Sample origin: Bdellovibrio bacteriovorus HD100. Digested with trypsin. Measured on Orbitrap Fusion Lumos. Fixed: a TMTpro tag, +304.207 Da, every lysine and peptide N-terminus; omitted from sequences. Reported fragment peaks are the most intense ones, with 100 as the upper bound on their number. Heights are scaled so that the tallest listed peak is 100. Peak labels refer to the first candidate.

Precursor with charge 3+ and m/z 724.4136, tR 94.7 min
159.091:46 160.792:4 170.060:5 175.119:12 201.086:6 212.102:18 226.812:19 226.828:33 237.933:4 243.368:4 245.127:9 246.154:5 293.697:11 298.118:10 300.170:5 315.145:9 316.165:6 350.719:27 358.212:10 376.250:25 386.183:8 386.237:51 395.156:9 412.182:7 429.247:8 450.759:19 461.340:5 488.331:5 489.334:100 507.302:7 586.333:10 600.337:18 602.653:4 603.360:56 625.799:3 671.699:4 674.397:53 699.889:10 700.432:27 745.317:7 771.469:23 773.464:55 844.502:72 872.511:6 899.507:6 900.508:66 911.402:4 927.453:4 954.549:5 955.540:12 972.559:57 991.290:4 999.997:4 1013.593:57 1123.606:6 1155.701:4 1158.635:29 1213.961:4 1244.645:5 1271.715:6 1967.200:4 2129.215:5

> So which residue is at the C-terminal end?
It is arginine (R).

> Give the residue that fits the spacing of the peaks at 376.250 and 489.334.
Gap 113.084: leucine or isoleucine (L/I), residue mass 113.084.

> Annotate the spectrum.
159.091 -> immonium W, 175.119 -> y1, 201.086 -> internal AE, 212.102 -> internal PN, 245.127 -> internal PF, 246.154 -> y2, 300.170 -> internal LW, 315.145 -> internal WQ, 316.165 -> internal APF, 358.212 -> internal PFL, 376.250 -> b1, 386.183 -> internal WQA, 412.182 -> internal PNAE, 429.247 -> internal APFL, 461.340 -> a2, 489.334 -> b2, 586.333 -> y5-NH3, 603.360 -> y5, 674.397 -> y6, 700.432 -> b4, 771.469 -> b5, 773.464 -> y7, 844.502 -> y8, 872.511 -> a6, 900.508 -> b6, 955.540 -> y9-NH3, 972.559 -> y9, 1013.593 -> b7, 1158.635 -> y10, 1271.715 -> y11

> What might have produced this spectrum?
ALPNAELWQAVAPFLAR
Estimated confidence: 99%

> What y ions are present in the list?
y1, y2, y5, y6, y7, y8, y9, y10 and y11.

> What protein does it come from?
Glutamate--tRNA ligase (gltX, Q6MKR6), residues 336 to 352.

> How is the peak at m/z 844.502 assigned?
m/z 844.502 is identified as y8, representing the last 8 residues (AVAPFLAR), charge 1+.